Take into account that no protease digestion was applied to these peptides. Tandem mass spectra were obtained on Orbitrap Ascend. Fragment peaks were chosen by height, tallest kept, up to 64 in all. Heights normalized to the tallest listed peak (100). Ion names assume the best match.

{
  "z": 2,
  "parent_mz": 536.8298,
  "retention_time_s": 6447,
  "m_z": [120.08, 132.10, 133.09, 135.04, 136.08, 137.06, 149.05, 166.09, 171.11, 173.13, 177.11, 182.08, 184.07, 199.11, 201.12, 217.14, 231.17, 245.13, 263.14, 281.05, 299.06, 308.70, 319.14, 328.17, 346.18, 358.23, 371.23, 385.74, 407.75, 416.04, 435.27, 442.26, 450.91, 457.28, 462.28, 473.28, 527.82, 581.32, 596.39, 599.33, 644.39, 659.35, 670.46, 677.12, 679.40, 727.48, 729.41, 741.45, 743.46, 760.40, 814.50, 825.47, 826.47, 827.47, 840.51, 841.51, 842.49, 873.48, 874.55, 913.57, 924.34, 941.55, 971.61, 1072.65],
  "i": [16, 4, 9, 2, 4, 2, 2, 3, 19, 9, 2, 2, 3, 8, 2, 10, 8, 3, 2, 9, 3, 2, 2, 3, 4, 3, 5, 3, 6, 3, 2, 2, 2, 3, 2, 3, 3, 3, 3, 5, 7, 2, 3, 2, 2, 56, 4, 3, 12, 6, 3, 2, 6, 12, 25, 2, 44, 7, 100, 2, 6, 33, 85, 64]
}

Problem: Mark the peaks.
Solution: y1 (132.10) | y2 (231.17) | y6 (670.46) | y7 (727.48) | y8 (874.55) | y9 (971.61) | b2 (199.11) | b3 (346.18) | b7 (729.41) | b8 (842.49) | b9 (941.55) | b3-18 (328.17) | b8-17 (825.47) | b9-18^2 (462.28) | a2 (171.11) | a8 (814.50) | parent-18^2 (527.82) | parent (1072.65) | internal PF-28 (217.14) | internal PF (245.13) | imm. F (120.08)

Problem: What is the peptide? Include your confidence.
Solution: TPFGGRLLVL (almost certain)